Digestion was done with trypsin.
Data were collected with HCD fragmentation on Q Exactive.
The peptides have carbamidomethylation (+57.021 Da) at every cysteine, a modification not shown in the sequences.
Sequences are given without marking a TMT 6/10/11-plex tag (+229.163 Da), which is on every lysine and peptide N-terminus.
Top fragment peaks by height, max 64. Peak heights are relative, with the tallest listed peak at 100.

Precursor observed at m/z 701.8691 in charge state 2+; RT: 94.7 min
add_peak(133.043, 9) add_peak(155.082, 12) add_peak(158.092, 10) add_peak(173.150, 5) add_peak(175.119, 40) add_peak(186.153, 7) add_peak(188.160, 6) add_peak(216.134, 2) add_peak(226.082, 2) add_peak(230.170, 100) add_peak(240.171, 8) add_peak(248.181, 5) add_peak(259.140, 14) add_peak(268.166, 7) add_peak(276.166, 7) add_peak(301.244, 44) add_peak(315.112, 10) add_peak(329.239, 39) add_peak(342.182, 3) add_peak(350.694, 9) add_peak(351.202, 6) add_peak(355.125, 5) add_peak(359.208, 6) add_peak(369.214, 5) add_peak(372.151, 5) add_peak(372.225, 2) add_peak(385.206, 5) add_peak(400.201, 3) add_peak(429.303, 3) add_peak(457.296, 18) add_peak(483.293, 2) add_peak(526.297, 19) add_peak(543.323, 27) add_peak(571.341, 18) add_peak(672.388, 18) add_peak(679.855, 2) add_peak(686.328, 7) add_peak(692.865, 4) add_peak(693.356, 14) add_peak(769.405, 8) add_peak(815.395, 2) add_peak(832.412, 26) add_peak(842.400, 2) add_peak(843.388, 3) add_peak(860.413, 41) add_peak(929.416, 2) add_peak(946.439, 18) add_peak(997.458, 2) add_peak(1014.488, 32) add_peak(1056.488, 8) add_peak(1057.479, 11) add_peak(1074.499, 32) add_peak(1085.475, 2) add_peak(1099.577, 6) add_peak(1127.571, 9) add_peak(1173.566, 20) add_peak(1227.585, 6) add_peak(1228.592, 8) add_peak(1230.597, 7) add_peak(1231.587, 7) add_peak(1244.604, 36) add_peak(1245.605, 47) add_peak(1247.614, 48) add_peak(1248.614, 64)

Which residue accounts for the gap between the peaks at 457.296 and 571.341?
The residue mass of asparagine (N) is 114.043, which matches the gap of 114.045.

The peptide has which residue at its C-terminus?
R, arginine.

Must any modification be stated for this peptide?
None.

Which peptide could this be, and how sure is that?
VQNECPGITR [secure]

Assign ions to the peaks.
133.043 [immonium C(cam)] | 155.082 [internal-PG] | 158.092 [y1-NH3+] | 175.119 [y1+] | 230.170 [cleaved tag] | 259.140 [y2-NH3+] | 268.166 [internal-PGI] | 276.166 [y2+] | 301.244 [a1+] | 315.112 [internal-CPG] | 329.239 [b1+] | 369.214 [internal-PGIT] | 372.151 [internal-QNE] | 372.225 [y3-NH3+] | 429.303 [a2+] | 457.296 [b2+] | 526.297 [y5-NH3+] | 543.323 [y5+] | 571.341 [b3+] | 686.328 [y6-NH3+] | 692.865 [prec-H2O++] | 693.356 [prec-NH3++] | 832.412 [a5+] | 842.400 [b5-H2O+] | 843.388 [b5-NH3+] | 860.413 [b5+] | 929.416 [y8-NH3+] | 946.439 [y8+] | 997.458 [b7-NH3+] | 1014.488 [b7+] | 1056.488 [y9-H2O+] | 1057.479 [y9-NH3+] | 1074.499 [y9+] | 1099.577 [a8+] | 1127.571 [b8+]

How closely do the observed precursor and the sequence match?
From the calculated m/z, 701.8691, an error of -0.1 ppm follows.

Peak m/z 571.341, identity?
The identity of the m/z 571.341 peak is b3+: the first 3 residues (VQN), charge 1+.

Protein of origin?
Carboxypeptidase N catalytic chain (CPN1, P15169), residues 38 to 47.